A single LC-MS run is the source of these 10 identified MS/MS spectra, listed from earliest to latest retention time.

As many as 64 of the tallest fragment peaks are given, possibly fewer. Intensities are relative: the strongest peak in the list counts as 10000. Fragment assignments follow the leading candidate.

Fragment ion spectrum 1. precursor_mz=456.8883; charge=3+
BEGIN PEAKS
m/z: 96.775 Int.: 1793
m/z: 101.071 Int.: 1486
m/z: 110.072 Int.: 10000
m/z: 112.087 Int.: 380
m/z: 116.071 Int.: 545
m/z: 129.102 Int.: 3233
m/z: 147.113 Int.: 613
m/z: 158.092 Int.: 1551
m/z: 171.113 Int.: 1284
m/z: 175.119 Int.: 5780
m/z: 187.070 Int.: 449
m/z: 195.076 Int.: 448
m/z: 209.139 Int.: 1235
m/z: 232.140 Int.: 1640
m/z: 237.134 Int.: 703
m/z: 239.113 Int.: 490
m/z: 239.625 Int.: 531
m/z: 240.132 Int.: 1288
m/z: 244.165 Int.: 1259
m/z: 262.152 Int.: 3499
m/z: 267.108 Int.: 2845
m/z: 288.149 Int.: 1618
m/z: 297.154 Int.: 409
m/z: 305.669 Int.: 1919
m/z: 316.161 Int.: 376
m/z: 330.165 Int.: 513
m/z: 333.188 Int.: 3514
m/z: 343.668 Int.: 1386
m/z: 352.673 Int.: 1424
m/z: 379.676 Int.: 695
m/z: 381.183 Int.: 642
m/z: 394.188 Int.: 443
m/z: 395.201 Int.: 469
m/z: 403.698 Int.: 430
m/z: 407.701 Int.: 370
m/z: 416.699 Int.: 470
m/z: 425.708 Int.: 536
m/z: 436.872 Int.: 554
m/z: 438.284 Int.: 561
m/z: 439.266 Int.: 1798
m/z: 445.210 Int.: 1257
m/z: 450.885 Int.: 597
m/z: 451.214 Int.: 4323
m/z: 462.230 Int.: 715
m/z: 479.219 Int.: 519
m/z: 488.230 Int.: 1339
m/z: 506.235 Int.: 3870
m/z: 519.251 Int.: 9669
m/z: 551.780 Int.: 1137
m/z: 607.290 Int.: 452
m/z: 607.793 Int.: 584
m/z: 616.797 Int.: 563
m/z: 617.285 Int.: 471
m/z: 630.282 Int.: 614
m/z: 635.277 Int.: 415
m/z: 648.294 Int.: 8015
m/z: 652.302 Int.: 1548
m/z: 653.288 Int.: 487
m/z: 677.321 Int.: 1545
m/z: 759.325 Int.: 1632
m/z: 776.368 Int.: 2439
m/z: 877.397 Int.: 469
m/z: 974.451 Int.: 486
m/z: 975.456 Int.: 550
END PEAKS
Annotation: 101.071 Q immonium, 110.072 H immonium, 112.087 R-NH3 immonium, 158.092 y_1-NH3, 175.119 y_1, 187.070 int EG, 232.140 y_2, 239.113 a_2, 267.108 b_2, 288.149 b_5-H2O++, 297.154 b_5++, 316.161 y_3-NH3, 333.188 y_3, 352.673 b_6-NH3++, 379.676 y_7-H2O++, 395.201 b_3, 416.699 b_7-H2O++, 425.708 b_7++, 445.210 y_4-NH3, 450.885 precursor-H2O+++, 451.214 precursor-NH3+++, 462.230 y_4, 479.219 y_9-NH3++, 519.251 y_5, 551.780 y_10++, 607.290 y_11-H2O++, 607.793 y_11-NH3++, 630.282 y_6-H2O, 648.294 y_6, 759.325 y_7-NH3, 877.397 y_8, 974.451 y_9, 975.456 y_9 13C
Best candidate: HEKPTQEGETGR (almost certain)

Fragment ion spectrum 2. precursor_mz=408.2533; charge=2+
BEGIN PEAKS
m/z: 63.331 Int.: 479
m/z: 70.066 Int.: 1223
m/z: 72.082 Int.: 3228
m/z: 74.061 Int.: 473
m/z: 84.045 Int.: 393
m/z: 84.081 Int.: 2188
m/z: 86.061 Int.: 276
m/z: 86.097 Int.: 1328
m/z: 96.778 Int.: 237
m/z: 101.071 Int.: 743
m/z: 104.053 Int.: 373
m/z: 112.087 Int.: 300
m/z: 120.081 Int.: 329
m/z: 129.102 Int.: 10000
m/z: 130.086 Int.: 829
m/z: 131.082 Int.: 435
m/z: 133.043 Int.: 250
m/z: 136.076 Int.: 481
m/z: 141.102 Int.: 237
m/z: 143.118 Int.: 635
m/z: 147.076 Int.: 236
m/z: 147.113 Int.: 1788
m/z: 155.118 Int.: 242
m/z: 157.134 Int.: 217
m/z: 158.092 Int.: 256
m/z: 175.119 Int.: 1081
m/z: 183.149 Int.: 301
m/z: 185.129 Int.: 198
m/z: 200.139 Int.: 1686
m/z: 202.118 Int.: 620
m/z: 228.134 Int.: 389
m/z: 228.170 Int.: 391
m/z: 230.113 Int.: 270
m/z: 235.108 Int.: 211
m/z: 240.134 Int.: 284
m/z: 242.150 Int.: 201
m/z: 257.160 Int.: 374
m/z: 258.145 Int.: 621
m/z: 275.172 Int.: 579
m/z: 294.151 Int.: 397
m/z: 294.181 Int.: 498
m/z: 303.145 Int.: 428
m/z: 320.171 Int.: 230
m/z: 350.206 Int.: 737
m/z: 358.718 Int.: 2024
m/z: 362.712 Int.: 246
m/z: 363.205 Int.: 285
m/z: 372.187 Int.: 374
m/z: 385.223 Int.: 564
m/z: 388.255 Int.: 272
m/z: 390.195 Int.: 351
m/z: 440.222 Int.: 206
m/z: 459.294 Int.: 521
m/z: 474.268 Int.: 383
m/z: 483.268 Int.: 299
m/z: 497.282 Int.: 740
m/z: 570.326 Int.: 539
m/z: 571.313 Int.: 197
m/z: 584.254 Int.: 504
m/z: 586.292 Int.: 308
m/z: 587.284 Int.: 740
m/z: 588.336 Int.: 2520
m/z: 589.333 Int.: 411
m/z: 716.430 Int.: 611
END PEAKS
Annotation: 72.082 V immonium, 84.045 E-H2O immonium, 84.081 K-NH3 immonium, 86.097 L/I immonium, 101.071 Q immonium, 129.102 y_1-H2O, 130.086 y_1-NH3, 147.113 y_1, 228.170 b_2, 257.160 y_2-H2O, 258.145 y_2-NH3, 275.172 y_2, 350.206 y_6-NH3++, 358.718 y_6++, 388.255 y_3, 459.294 y_4, 570.326 y_5-H2O, 571.313 y_5-NH3, 588.336 y_5, 716.430 y_6
Best candidate: VKEALQK (almost certain)

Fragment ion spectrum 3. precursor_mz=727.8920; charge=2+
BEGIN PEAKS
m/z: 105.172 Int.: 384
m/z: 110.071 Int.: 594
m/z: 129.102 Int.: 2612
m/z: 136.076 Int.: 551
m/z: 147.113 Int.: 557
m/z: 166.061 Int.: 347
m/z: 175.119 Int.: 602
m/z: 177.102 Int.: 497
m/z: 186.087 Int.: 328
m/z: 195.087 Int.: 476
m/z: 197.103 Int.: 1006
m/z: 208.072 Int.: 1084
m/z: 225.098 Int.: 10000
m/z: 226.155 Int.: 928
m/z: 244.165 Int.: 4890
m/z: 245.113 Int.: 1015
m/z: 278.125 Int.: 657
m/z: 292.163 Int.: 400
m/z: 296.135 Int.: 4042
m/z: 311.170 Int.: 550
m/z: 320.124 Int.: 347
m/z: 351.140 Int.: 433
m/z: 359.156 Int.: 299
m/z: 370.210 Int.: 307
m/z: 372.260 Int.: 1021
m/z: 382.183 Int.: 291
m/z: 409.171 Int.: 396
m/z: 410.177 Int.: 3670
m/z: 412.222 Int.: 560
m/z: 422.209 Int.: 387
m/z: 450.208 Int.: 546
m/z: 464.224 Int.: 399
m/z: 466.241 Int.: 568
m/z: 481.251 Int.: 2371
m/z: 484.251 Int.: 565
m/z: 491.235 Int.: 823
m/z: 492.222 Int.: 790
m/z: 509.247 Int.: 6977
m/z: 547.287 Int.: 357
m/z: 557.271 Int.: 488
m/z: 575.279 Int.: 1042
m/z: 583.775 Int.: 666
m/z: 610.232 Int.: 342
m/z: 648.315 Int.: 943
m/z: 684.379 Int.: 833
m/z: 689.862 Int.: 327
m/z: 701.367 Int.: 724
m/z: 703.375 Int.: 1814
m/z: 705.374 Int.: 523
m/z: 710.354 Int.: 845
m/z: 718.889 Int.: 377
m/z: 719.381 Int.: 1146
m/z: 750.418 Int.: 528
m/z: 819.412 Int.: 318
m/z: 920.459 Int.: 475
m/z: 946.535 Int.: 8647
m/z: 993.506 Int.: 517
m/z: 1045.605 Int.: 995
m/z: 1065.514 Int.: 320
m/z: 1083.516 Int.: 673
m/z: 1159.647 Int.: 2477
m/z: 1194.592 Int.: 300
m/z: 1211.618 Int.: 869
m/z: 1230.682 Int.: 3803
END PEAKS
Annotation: 110.071 H immonium, 129.102 y_1-H2O, 136.076 Y immonium, 147.113 y_1, 186.087 int AN, 197.103 a_2, 225.098 b_2, 226.155 y_2-H2O, 244.165 y_2, 278.125 b_3-H2O, 292.163 int YK, 296.135 b_3, 311.170 int NVP, 372.260 y_3, 382.183 a_4, 410.177 b_4, 412.222 int PVNT, 481.251 a_5, 491.235 b_5-H2O, 492.222 b_5-NH3, 509.247 b_5, 575.279 int PVNTY, 684.379 y_12++, 703.375 int PVNTYK, 705.374 b_7, 718.889 precursor-H2O++, 719.381 precursor-NH3++, 750.418 y_6, 819.412 b_8, 920.459 b_9, 946.535 y_8, 1045.605 y_9, 1065.514 b_10-H2O, 1083.516 b_10, 1159.647 y_10, 1194.592 b_11-NH3, 1211.618 b_11, 1230.682 y_11
Best candidate: SHANVPVNTYKPK (almost certain)

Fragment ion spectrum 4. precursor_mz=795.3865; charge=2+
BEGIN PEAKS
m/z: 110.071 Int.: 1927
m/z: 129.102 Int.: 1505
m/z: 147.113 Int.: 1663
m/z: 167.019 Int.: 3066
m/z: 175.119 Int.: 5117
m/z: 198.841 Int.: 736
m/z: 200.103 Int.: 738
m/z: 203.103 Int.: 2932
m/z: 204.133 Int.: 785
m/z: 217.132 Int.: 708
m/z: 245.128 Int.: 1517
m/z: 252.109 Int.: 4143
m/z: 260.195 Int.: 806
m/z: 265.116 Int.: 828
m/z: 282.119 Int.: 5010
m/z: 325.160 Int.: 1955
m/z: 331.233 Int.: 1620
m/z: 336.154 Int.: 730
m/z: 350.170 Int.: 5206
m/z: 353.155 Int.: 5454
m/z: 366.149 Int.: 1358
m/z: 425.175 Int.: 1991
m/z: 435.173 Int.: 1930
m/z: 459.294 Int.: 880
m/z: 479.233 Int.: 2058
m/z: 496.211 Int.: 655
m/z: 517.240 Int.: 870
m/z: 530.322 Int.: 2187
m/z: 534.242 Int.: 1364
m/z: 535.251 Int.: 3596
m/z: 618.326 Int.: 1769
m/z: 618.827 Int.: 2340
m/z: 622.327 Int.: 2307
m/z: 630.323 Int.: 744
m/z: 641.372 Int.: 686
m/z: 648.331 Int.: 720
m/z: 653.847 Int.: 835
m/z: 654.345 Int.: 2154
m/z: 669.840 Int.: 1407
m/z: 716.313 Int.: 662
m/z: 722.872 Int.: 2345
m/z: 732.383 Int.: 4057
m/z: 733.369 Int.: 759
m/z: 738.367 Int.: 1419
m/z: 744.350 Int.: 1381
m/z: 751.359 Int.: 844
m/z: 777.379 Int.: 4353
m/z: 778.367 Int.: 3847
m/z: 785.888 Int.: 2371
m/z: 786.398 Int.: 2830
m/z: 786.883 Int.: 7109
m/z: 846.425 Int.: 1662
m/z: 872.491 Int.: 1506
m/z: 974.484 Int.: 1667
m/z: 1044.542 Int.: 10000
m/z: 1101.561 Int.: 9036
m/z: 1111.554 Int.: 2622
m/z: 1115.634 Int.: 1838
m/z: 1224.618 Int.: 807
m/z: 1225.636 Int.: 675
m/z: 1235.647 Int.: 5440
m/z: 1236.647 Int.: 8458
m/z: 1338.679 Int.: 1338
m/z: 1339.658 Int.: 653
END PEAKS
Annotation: 110.071 H immonium, 175.119 y_1, 252.109 b_2, 366.149 b_3, 479.233 b_4, 669.840 y_11++, 738.367 y_12++, 744.350 b_6, 786.398 precursor-H2O++, 786.883 precursor-NH3++, 846.425 y_7, 974.484 y_8, 1111.554 y_9, 1224.618 y_10, 1338.679 y_11
Best candidate: NHNLHQESDLVQR (highly likely)

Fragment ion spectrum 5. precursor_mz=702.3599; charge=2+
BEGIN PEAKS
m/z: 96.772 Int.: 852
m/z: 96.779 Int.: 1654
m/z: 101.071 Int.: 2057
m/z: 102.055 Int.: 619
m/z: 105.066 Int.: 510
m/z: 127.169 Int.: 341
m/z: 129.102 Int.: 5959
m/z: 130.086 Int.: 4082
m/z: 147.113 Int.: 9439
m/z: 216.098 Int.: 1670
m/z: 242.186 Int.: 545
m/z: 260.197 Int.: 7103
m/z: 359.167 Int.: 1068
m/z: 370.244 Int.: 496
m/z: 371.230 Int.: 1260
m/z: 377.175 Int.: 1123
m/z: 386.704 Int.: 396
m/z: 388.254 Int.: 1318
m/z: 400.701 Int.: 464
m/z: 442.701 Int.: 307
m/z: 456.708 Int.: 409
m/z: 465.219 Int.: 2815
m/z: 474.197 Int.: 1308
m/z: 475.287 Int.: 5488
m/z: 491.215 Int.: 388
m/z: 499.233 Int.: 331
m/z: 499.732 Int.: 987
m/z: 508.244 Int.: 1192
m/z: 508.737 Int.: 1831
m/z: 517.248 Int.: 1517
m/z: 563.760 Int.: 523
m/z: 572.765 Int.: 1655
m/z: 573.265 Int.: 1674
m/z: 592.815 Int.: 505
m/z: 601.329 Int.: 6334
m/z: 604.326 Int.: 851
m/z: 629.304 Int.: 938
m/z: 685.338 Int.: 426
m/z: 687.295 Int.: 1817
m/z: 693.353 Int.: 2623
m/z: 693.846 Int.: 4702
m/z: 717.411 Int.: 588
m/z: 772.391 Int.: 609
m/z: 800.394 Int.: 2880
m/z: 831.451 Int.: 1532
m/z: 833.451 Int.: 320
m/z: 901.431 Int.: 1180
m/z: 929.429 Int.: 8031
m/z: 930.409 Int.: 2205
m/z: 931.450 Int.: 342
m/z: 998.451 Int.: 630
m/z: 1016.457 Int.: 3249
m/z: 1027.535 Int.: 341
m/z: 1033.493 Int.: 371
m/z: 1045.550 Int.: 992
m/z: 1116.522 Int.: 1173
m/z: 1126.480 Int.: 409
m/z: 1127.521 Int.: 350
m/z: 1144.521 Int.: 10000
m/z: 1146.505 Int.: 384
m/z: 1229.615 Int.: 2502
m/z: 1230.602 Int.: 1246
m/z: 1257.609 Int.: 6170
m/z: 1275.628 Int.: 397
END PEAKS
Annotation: 101.071 Q immonium, 102.055 E immonium, 129.102 y_1-H2O, 130.086 y_1-NH3, 147.113 y_1, 216.098 int SQ, 242.186 y_2-H2O, 260.197 y_2, 359.167 b_3, 370.244 y_3-H2O, 371.230 y_3-NH3, 388.254 y_3, 400.701 b_7++, 456.708 b_8-NH3++, 465.219 b_8++, 474.197 b_4, 475.287 y_4, 499.732 b_9-H2O++, 508.737 b_9++, 563.760 b_10-H2O++, 572.765 b_10++, 573.265 b_5, 592.815 y_10-NH3++, 601.329 y_10++, 604.326 y_5, 629.304 b_11++, 687.295 b_6, 693.353 precursor-H2O++, 693.846 precursor-NH3++, 717.411 y_6, 772.391 a_7, 800.394 b_7, 831.451 y_7, 901.431 a_8, 929.429 b_8, 998.451 b_9-H2O, 1016.457 b_9, 1027.535 y_9-H2O, 1045.550 y_9, 1116.522 a_10, 1144.521 b_10, 1229.615 a_11, 1257.609 b_11
Best candidate: SDRDVNLESQLK (almost certain)

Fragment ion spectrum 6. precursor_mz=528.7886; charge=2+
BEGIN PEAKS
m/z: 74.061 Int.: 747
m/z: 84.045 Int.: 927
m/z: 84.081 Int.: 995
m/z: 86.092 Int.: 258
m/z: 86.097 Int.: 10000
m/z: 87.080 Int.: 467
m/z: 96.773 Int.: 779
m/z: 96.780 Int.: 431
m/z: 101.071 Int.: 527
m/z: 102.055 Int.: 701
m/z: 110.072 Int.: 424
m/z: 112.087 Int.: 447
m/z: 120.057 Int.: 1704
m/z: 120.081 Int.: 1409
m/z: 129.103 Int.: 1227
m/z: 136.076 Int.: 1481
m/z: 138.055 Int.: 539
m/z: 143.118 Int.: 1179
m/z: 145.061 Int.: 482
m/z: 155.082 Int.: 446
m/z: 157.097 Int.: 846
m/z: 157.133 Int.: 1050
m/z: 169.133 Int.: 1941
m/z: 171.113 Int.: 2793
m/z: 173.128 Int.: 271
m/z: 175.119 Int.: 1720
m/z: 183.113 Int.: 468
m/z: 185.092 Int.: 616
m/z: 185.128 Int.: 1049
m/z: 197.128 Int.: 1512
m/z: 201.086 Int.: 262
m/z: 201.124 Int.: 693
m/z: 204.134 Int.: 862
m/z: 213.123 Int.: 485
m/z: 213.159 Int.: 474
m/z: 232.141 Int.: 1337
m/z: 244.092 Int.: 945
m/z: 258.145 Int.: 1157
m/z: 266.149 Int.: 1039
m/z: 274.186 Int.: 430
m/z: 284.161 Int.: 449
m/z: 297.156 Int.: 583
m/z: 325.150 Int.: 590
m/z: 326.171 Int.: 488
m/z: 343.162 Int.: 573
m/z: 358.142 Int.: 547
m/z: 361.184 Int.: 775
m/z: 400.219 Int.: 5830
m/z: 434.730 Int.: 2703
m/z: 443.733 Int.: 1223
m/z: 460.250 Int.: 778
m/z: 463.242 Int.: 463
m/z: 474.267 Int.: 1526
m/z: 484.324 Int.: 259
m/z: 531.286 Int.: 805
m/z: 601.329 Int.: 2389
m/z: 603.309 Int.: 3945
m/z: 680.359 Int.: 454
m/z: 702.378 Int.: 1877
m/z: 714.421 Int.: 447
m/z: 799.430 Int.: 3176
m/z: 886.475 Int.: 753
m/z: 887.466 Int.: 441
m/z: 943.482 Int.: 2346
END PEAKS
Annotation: 84.045 E-H2O immonium, 86.097 L/I immonium, 102.055 E immonium, 112.087 R-NH3 immonium, 143.118 a_2, 145.061 int GS, 157.097 int SP-CO, 169.133 int PV-CO, 171.113 b_2, 175.119 y_1, 185.092 int SP, 197.128 int PV, 232.141 y_2, 258.145 b_3, 266.149 int SPV-H2O, 284.161 int SPV, 326.171 int PVE, 361.184 y_3, 400.219 y_7++, 434.730 y_8-H2O++, 443.733 y_8++, 463.242 y_9-H2O++, 474.267 y_4, 603.309 y_5, 702.378 y_6, 799.430 y_7, 943.482 y_9
Best candidate: IGSPVELEGR (almost certain)

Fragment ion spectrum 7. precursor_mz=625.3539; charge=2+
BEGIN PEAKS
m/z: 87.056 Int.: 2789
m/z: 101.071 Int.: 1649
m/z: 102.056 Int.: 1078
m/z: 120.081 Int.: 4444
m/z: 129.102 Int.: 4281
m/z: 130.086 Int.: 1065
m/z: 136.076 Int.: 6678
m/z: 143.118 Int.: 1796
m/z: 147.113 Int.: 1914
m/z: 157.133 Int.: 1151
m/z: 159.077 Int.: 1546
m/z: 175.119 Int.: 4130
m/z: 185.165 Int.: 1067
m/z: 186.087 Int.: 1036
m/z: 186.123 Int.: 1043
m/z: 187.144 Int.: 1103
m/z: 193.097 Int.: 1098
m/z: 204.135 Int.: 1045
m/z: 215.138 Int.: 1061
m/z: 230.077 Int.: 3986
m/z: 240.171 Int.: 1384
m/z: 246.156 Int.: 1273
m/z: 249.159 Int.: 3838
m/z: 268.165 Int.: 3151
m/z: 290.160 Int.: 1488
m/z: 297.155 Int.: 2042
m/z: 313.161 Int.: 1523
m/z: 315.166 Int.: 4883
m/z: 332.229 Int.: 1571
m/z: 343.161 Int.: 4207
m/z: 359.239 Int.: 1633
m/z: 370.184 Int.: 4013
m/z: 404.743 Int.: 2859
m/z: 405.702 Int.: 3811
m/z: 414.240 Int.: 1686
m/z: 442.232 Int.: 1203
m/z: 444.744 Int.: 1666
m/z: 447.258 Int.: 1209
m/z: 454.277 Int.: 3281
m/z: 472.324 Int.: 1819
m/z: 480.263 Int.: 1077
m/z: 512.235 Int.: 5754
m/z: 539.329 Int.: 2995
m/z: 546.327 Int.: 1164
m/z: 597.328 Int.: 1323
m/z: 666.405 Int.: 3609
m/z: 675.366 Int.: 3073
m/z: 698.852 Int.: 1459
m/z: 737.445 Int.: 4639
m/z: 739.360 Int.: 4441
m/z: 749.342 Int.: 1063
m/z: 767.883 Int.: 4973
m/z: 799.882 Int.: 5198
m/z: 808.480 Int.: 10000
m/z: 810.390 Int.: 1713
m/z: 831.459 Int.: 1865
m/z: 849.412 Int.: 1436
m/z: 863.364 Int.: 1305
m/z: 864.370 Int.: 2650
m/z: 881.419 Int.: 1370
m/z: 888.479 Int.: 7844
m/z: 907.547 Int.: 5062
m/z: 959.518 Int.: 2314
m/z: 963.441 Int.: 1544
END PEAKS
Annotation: 87.056 N immonium, 175.119 y_1, 315.166 a_3, 343.161 b_3, 359.239 y_3, 454.277 y_9++, 666.405 y_6, 737.445 y_7, 907.547 y_9
Best candidate: LNDLGAVAHAIR (highly likely)

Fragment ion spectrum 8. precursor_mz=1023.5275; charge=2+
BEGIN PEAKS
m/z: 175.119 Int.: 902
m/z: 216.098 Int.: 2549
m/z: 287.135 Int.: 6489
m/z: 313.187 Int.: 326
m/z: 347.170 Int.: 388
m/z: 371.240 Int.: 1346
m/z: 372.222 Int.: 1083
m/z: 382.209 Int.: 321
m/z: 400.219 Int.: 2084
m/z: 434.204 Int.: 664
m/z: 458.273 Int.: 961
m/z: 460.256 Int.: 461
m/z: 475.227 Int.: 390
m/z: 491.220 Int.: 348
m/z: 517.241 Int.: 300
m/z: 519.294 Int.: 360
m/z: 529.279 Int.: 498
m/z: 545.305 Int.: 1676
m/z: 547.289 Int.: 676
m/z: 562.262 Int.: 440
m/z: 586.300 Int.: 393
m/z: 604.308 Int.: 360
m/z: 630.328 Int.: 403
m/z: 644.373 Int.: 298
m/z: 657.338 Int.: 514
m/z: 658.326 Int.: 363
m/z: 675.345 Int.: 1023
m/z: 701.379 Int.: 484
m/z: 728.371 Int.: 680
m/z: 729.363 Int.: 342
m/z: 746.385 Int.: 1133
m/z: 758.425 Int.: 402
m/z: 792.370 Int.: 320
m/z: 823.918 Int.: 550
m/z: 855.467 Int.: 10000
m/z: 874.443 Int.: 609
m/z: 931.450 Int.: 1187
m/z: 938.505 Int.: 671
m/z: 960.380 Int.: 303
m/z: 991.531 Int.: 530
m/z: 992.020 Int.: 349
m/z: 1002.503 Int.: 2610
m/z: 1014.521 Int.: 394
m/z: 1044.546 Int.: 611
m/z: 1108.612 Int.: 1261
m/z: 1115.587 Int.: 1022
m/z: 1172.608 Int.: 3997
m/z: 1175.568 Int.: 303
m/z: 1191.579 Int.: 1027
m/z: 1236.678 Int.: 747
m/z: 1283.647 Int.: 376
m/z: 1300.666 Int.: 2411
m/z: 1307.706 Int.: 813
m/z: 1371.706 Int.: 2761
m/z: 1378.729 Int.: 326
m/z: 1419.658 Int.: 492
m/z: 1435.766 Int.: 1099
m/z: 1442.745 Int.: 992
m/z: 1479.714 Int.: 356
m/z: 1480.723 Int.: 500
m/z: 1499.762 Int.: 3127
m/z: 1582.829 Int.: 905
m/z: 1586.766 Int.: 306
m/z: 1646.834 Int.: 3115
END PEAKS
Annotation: 175.119 y_1, 216.098 b_2, 287.135 b_3, 313.187 int QAI, 347.170 int FGAA, 371.240 y_3, 372.222 a_4, 382.209 b_4-H2O, 400.219 b_4, 458.273 y_4, 460.256 int QAIF, 519.294 a_5, 529.279 b_5-H2O, 545.305 y_5, 547.289 b_5, 586.300 b_6-H2O, 604.308 b_6, 644.373 y_6, 657.338 b_7-H2O, 658.326 b_7-NH3, 675.345 b_7, 728.371 b_8-H2O, 729.363 b_8-NH3, 746.385 b_8, 823.918 y_17++, 855.467 y_9, 874.443 b_9, 938.505 y_10-CH4SO, 991.531 precursor-CH4SO++, 1002.503 y_10, 1014.521 precursor-H2O++, 1044.546 b_11, 1108.612 y_12-CH4SO, 1115.587 y_11, 1172.608 y_12, 1191.579 b_12, 1283.647 y_13-NH3, 1300.666 y_13, 1307.706 y_14-CH4SO, 1371.706 y_14, 1435.766 y_16-CH4SO, 1442.745 y_15, 1499.762 y_16, 1582.829 y_17-CH4SO, 1646.834 y_17
Best candidate: SQAIFGAAQGLM(+15.99)PGGVSSPVR (almost certain)

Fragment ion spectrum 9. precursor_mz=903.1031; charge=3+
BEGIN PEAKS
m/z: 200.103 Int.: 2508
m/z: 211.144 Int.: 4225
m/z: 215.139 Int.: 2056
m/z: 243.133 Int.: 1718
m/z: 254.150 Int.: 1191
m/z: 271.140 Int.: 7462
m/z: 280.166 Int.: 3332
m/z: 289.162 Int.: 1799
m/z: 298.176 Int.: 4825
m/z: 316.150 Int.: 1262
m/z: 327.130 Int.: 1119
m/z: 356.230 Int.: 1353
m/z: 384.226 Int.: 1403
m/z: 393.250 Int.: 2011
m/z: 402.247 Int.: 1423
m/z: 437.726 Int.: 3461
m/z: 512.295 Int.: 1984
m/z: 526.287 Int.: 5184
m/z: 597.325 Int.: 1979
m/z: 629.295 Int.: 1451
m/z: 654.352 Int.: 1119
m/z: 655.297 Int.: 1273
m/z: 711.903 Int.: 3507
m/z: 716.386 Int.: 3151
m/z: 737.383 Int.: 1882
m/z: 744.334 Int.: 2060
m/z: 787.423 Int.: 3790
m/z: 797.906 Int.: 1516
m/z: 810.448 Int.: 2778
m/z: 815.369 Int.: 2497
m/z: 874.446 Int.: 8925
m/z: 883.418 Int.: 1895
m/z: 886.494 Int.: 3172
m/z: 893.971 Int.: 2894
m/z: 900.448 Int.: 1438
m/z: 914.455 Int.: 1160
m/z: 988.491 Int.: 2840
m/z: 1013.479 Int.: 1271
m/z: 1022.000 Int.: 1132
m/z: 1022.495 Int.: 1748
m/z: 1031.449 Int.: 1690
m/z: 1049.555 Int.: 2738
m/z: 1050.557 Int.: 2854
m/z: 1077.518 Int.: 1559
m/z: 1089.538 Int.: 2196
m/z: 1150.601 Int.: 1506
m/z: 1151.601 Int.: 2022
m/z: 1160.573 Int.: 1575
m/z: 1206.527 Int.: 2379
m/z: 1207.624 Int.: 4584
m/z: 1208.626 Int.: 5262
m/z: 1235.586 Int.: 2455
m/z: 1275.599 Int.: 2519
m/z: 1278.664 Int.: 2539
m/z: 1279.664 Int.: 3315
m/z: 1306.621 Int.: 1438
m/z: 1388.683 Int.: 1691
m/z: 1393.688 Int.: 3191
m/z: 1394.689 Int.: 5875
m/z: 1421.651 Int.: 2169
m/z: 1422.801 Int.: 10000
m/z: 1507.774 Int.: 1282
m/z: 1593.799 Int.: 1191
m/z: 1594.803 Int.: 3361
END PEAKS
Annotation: 215.139 a_2, 243.133 b_2, 289.162 y_2, 327.130 int PGGD, 402.247 y_3, 437.726 y_7++, 629.295 y_11-H2O++, 810.448 y_7-CH4SO, 874.446 y_7, 988.491 y_8, 1013.479 y_20-NH3++, 1022.000 y_20++, 1022.495 y_20++ 13C, 1089.538 y_9, 1160.573 y_10, 1206.527 b_13, 1275.599 y_11, 1388.683 y_12
Best candidate: EIFSTSPGGDSGAILDATNPM(+15.99)DLINR (highly likely)

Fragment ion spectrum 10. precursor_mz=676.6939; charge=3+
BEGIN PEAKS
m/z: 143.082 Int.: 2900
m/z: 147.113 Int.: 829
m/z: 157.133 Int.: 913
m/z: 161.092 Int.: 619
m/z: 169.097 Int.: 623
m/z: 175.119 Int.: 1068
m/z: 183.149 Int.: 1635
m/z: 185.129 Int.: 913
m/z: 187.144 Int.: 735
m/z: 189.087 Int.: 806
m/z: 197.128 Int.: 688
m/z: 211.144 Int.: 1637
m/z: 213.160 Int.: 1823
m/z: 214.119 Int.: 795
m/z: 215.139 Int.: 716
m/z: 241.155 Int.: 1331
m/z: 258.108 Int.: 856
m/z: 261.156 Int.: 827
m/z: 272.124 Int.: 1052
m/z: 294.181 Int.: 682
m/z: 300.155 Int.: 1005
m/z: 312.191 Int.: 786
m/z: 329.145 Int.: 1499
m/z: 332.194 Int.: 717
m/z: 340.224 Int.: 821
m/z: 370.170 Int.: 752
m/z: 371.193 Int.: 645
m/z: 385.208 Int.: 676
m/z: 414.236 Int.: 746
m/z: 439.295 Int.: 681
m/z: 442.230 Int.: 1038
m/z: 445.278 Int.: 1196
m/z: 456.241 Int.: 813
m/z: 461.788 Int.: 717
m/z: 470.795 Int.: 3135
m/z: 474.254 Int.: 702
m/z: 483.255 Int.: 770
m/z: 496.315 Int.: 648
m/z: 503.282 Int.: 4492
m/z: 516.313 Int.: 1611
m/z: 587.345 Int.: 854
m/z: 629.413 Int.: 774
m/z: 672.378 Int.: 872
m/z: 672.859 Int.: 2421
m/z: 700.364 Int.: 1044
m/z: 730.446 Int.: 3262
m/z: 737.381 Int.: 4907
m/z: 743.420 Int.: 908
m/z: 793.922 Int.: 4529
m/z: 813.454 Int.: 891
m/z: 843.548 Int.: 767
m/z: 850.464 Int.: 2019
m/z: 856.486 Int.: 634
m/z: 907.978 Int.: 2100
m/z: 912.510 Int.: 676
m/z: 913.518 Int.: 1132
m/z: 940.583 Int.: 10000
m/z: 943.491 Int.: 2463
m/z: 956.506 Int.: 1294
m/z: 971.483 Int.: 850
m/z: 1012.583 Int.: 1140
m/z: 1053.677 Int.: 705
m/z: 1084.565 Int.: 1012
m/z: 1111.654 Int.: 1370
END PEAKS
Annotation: 143.082 b_2, 147.113 y_1, 214.119 b_3, 258.108 int AAD, 272.124 int EAA, 300.155 int ADL, 329.145 b_4, 371.193 int AADL, 385.208 int EAAL, 414.236 a_5, 442.230 b_5, 503.282 y_5, 672.859 y_13++, 737.381 y_14++, 793.922 y_15++, 850.464 y_16++, 907.978 y_17++, 943.491 y_18++
Best candidate: AAADLLESVEAALRDPSTAK (highly likely)

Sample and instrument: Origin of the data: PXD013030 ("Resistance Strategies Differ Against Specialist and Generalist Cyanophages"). Sample details: organism: Synechococcus; treatment: cyanophage infection. Digest: trypsin. Tandem mass spectra were obtained on Q Exactive by means of HCD fragmentation.